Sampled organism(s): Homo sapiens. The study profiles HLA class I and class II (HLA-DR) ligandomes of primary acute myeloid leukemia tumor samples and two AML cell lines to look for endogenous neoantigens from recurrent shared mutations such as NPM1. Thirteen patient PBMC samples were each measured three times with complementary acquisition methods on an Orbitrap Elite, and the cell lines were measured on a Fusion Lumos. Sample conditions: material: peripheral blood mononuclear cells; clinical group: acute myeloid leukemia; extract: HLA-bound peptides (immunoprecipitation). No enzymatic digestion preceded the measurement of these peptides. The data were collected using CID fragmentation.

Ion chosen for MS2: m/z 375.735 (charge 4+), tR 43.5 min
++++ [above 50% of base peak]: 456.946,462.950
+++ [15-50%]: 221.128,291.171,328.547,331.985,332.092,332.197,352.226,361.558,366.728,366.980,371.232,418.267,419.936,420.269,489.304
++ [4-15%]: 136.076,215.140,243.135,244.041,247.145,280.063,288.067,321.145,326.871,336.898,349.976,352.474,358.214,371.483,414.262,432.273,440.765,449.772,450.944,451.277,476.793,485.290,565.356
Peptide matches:
* LEKAKAKELATKLG (very likely, 90%)
Monoisotopic mass: 1498.9083 Da | Explained intensity: 35% | Bond coverage: 6 of 13 | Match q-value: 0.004 | Taxon: Homo sapiens | Order taken from the database: A4-E8, T11-G14
Fragment ions:
* 418.27 = y4
* 489.30 = y5
* 565.36 = y11 2+
* 419.94 = y12 3+
* 462.95 = y13 3+
* 243.14 = b2
* 371.23 = b3
* 449.77 = b8 2+
* 361.56 = b10 3+
* 440.77 = b8-H2O 2+
* 215.14 = a2
* 420.27 = y12 3+ M+1